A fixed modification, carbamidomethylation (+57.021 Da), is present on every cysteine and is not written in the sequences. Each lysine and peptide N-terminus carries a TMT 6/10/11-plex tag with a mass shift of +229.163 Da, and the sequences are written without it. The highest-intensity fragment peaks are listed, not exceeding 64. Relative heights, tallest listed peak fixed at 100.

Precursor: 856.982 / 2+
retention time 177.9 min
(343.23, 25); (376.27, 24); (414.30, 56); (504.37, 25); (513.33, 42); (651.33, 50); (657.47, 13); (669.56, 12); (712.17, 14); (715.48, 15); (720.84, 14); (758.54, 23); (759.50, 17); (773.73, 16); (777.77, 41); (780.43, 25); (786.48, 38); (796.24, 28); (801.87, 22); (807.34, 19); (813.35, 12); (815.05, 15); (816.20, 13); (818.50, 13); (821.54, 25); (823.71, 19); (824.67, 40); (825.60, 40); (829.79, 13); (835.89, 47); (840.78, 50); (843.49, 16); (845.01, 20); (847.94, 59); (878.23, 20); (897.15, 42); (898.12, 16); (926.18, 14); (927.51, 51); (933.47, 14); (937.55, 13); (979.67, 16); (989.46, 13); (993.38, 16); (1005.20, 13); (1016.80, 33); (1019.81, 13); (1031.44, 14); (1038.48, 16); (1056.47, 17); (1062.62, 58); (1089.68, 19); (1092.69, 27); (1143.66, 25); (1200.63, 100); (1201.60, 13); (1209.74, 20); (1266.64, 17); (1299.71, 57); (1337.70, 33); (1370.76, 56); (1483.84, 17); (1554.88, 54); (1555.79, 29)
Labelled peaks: y_1 at 376.27 | y_3 at 504.37 | y_4 at 651.33 | y_5 at 780.43 | y_6 at 927.51 | y_7 at 1056.47 | y_8 at 1143.66 | y_9 at 1200.63 | y_10 at 1299.71 | y_11 at 1370.76 | b_1 at 343.23 | b_2 at 414.30 | b_3 at 513.33 | b_5 at 657.47 | b_6 at 786.48 | b_7 at 933.47 | b_8 at 1062.62 | b_9 at 1209.74 | b_10 at 1266.64 | b_11 at 1337.70 | parent-H2O++ at 847.94 | y_9 isotope at 1201.60
Interpretation: LAVGSEFEFGAK
Reliability: 99%
Also possible: n/a
Share of listed intensity explained: 47% | Backbone bonds with an ion: 11 of 11 | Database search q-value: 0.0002 | Measured neutral mass: 1711.949 Da | Residues whose order the peaks leave open: none

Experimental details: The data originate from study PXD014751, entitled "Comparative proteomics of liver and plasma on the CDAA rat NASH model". The sample was taken from Rattus norvegicus. Sample conditions: strain: Han Wistar (RjHan:WI); time: 12 weeks on diet; diet: CDAA and CSAA animals mixed in one TMT plex. Digestion was done with trypsin. The instrument in this experiment was Orbitrap Fusion Lumos; ions were fragmented by CID. Fragment tolerance: 0.5 m/z.